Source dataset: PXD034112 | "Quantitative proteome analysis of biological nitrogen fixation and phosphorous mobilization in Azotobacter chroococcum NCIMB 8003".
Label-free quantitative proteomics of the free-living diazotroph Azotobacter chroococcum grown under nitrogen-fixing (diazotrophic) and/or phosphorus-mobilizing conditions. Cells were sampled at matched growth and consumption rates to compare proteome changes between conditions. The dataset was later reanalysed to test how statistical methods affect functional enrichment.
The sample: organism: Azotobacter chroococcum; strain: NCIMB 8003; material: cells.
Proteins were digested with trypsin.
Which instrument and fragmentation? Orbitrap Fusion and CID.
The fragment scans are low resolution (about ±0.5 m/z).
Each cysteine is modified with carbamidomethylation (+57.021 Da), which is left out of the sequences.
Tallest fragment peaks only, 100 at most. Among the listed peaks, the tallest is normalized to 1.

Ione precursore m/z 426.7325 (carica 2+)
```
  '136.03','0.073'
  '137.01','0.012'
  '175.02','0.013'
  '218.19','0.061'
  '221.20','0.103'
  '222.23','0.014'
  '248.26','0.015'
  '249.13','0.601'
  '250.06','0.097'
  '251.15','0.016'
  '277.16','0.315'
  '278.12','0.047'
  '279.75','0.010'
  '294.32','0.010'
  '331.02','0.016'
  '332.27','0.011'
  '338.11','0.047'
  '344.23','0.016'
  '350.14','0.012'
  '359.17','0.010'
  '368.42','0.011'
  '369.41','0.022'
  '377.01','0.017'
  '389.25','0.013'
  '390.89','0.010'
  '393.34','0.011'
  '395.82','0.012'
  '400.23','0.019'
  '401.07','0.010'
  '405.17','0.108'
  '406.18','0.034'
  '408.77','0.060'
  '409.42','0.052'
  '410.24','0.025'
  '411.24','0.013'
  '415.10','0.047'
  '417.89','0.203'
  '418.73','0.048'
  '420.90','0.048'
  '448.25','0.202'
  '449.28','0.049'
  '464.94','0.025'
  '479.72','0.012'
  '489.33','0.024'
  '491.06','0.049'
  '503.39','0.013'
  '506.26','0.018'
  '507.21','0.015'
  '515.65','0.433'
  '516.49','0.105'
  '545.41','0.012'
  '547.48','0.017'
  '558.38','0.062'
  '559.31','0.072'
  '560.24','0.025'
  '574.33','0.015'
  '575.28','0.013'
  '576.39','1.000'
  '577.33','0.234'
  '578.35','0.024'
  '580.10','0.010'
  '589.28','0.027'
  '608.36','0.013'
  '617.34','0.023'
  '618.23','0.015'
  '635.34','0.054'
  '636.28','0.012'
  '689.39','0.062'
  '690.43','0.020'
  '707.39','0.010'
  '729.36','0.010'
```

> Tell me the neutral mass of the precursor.
That works out to 851.450 Da: (m/z − 1.00728) × 2.

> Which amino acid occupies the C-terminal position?
Lysine (K)

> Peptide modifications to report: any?
None to report.

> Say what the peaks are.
[(218.19, "y2 +AK"), (448.25, "y4 +TE"), (576.39, "y5 +Q"), (277.16, "b2 +YL"), (405.17, "b3 +Q"), (635.34, "b5 +TE"), (558.38, "y5-H2O"), (559.31, "y5-NH3"), (489.33, "b4-NH3"), (617.34, "b5-H2O"), (249.13, "a2"), (417.89, "prec-H2O²⁺"), (406.18, "b3+i"), (449.28, "y4+i"), (560.24, "y5-NH3+i"), (577.33, "y5+i"), (636.28, "b5+i")]

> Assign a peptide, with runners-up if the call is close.
YLQTEAK 98%